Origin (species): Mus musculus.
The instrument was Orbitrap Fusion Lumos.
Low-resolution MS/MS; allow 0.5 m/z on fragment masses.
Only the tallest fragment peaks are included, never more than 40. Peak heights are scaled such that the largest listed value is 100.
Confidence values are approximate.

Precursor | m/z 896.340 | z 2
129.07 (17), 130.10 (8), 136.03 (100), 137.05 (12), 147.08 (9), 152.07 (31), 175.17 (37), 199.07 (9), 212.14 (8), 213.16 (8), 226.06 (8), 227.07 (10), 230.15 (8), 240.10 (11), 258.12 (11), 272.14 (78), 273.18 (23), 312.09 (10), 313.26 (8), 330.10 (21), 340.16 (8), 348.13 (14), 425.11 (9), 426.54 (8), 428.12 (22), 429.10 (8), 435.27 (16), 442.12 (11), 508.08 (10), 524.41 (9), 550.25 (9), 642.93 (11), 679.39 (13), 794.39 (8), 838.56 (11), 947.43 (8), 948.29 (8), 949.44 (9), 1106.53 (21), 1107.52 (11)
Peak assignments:
y1 +R	175.17
y3 +FI	435.27
y4 +D	550.25
y5 +E	679.39
y6 +D	794.39
b2 +QE	258.12
y10-H3PO4	1106.53
b2-H2O	240.10
b4-H2O	442.12
a2	230.15
y10-H3PO4 iso1	1107.52
Top candidate: QEDSQGS[+79.9663]GEDEDFIR (70%); or QEDS[+79.9663]QGSGEDEDFIR (25%)
Source protein: Protein piccolo (Pclo, Q9QYX7); Residues: 1478-1492; Taxon: Mus musculus; Observed mass: 1790.665 Da